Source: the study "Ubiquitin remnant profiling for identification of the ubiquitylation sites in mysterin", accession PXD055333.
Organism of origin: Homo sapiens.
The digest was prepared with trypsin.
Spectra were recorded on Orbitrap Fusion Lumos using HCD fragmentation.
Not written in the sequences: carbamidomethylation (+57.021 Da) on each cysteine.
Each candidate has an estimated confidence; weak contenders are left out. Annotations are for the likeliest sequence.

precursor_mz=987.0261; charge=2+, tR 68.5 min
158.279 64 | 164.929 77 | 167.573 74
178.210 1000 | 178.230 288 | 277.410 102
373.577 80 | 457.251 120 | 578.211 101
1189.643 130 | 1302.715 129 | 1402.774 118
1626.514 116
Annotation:
457.25: y4
1189.64: b11
1302.72: b12 +I
Putative peptide: AAGASDVVLYK[GG]IDVPANR
Conf.: 60%
Close rivals: something else, 40%
Precursor neutral mass: 1972.038 Da